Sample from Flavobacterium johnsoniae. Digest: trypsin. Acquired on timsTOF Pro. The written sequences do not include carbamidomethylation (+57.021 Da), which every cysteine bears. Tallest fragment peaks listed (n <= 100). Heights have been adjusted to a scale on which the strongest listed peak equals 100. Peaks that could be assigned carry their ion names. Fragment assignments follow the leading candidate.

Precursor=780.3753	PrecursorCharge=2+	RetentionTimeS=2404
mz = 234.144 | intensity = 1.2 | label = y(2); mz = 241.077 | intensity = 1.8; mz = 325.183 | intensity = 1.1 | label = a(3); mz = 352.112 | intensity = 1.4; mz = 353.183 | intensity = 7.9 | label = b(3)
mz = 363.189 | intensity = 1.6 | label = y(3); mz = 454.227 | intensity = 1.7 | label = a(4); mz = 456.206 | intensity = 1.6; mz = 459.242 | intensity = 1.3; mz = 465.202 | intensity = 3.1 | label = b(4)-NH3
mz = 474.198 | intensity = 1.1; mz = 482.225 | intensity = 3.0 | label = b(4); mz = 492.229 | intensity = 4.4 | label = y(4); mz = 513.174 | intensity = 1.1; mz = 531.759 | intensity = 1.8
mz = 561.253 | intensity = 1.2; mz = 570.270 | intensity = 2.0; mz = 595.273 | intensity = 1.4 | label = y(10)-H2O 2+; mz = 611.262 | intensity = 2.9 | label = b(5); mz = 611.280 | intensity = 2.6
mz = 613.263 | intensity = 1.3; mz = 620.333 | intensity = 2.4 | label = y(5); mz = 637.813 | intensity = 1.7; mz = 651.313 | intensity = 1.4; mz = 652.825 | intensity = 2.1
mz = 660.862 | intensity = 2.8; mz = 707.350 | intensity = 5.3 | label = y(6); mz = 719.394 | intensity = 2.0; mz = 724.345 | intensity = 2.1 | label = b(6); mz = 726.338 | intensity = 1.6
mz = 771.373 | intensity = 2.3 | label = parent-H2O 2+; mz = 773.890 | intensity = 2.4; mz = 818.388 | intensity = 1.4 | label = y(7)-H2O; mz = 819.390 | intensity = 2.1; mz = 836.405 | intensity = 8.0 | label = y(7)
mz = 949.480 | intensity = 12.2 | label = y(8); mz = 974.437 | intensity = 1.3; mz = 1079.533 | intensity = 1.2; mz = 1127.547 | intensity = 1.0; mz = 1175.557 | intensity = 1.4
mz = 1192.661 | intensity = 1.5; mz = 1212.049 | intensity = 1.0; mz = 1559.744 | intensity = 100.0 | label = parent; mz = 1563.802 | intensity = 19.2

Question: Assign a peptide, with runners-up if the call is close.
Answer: (-17.03)-QIQEELESKEESK
Estimated probability: 99%

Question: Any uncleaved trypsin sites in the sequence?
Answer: Missed cleavage count: 1; located after K9.

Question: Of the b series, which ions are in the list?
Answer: b3, b4, b5 and b6.

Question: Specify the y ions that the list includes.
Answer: y2, y3, y4, y5, y6, y7 and y8.

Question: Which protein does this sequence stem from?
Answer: Phenylalanine--tRNA ligase alpha subunit (pheS, A5FLW1), residues 72 to 84.